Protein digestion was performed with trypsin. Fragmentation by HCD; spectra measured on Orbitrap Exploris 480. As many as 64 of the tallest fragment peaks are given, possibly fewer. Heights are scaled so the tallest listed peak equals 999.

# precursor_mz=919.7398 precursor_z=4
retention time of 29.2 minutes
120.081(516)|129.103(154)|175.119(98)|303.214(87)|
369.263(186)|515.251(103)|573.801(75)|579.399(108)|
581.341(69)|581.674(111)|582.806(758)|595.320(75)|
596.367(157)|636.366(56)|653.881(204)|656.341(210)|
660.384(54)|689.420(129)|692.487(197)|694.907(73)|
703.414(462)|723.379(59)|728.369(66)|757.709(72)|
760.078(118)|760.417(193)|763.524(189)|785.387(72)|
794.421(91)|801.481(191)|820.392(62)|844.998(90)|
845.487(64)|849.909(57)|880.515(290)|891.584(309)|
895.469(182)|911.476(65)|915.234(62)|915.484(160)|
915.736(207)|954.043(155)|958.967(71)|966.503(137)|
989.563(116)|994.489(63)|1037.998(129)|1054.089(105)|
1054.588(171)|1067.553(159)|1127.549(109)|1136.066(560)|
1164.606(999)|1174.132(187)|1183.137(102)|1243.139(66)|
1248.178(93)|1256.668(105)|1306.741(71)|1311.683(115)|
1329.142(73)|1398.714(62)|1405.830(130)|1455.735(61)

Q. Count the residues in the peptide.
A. Its length is 34 residues.

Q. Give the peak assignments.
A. {"175.119": "y1+", "303.214": "y2+", "595.320": "y4+", "723.379": "y5+", "794.421": "y6+", "895.469": "y7+", "966.503": "y8+", "1067.553": "y9+", "1164.606": "y10+", "582.806": "y10++", "1311.683": "y11+", "656.341": "y11++", "1398.714": "y12+", "1455.735": "y13+", "728.369": "y13++", "785.387": "y14++", "849.909": "y15++", "958.967": "y17++", "994.489": "y18++", "1037.998": "y19++", "1136.066": "y21++", "757.709": "y21+++", "1329.142": "y25++", "369.263": "b3+", "579.399": "b5+", "692.487": "b6+", "763.524": "b7+", "891.584": "b8+", "596.367": "b11++", "1306.741": "b12+", "653.881": "b12++", "1405.830": "b13+", "703.414": "b13++", "801.481": "b15++", "844.998": "b16++", "880.515": "b17++", "954.043": "b18++", "636.366": "b18+++", "989.563": "b19++", "1054.089": "b20++", "760.078": "b22+++", "1183.137": "b23++", "1256.668": "b24++", "573.801": "y10-H2O++", "1127.549": "y21-NH3++", "694.907": "b13-NH3++", "1174.132": "b23-H2O++", "915.234": "precursor-H2O++++", "915.484": "precursor-NH3++++", "120.081": "imm. F", "760.417": "b22+++ isotope", "915.736": "precursor-NH3++++ isotope", "1054.588": "b20++ isotope"}

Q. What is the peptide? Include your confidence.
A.
#1 VIRPILAQKGDDVPVSAFAENGSFPTATAQYEKR (confidence 0.99)

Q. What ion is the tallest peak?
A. Peak m/z 1164.606 -> y10+: the last 10 residues (PTATAQYEKR), charge 1+.